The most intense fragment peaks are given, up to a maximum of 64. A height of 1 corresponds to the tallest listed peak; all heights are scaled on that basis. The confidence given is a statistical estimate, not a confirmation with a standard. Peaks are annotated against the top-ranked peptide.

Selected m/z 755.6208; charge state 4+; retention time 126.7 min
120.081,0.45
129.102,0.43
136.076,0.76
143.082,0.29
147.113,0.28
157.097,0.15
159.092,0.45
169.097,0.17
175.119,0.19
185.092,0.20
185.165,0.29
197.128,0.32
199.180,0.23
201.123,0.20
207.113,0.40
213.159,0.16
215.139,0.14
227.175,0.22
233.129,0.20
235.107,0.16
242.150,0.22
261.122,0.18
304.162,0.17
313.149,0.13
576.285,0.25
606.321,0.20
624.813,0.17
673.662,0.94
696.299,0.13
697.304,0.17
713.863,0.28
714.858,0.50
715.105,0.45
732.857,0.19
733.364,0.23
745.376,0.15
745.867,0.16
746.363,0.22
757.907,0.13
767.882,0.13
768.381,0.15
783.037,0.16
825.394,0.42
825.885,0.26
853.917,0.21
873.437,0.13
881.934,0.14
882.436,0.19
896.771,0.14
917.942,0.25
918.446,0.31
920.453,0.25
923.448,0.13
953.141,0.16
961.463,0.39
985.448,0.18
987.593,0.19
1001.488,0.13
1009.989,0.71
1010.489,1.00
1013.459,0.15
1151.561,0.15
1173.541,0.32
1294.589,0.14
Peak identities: y1 +R at 175.12, y2 +E at 304.16, y12^2 at 767.88, y13^2 +D at 825.39, y14^2 +I at 881.93, y19^2 at 1173.54, y22^3 +LTK at 896.77, y23^3 +A at 920.45, y24^4 +P at 714.86, b2 +YP at 261.12, a2 at 233.13, imm Y at 136.08, imm W at 159.09, y24^4+i at 715.11, y12^2+i at 768.38, y14^2+i at 882.44
Sequence: YPALTKPENQDIDW[+15.9949]TLLEGETREER (long shot)
Measured neutral mass: 3018.454 Da

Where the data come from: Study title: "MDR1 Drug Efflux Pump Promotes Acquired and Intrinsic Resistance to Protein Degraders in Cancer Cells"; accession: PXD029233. Sample origin: Homo sapiens. Sample conditions: strain: SUM159; material: cancer cells; resistance: MZ1-resistant; extract: total proteome. Digestion: trypsin. Fragmentation = HCD.